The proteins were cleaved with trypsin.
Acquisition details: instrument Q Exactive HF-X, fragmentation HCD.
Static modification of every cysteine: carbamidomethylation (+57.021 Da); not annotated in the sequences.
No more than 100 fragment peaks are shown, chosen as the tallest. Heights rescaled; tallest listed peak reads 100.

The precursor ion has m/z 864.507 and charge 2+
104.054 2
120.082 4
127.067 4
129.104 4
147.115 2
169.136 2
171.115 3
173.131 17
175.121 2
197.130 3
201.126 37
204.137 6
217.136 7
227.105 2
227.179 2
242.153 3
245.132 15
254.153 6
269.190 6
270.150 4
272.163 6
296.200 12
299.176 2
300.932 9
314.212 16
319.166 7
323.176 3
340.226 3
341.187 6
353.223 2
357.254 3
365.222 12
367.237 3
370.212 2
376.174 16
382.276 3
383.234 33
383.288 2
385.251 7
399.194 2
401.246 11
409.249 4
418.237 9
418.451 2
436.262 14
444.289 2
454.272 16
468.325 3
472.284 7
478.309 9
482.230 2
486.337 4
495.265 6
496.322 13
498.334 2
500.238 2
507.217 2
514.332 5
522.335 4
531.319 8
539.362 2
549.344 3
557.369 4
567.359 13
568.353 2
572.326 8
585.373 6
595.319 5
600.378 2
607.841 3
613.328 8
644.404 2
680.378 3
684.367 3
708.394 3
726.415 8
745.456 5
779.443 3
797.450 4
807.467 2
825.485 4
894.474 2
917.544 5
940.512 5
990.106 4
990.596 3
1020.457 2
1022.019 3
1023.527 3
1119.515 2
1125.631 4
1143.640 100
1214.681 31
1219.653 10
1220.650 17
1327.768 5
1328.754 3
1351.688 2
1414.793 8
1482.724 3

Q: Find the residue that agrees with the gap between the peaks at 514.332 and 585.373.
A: Delta = 71.041; match: alanine (A) (residue mass 71.037).

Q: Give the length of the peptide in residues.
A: The peptide has 17 residues.

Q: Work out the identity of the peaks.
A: y11 (1143.640), b2 (201.126), b4-H2O (383.234), y12 (1214.681), a2 (173.131), b3 (314.212), b5-H2O (496.322), b6-H2O (567.359), b3-H2O (296.200), b4 (401.246), y4 (418.237), y5 (531.319), y11++ (572.326), y14 (1414.793), int(PETATL) (613.328), y3 (319.166), int(LSLA) (385.251), y2 (204.137), b6 (585.373), int(SLA) (272.163), int(SLA-H2O) (254.153), y13 (1327.768), y7 (745.456), b5 (514.332), y9 (917.544), y11-H2O (1125.631), a5 (486.337), y1-H2O (129.104), y12++ (607.841), y1 (147.115), y6 (644.404), int(LL) (227.179), int(APET) (399.194), int(PE) (227.105)

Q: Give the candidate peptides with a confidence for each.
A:
1) SLLSLAPETATLIVDGK | firm

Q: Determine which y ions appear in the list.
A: y1, y2, y3, y4, y5, y6, y7, y9, y11, y12, y13 and y14.

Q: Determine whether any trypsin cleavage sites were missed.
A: There are none.

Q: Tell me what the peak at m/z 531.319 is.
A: Ion y5 is the peak at m/z 531.319: the last 5 residues (IVDGK), charge 1+.

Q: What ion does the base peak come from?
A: The m/z 1143.640 peak is y11, meaning the last 11 residues (PETATLIVDGK), charge 1+.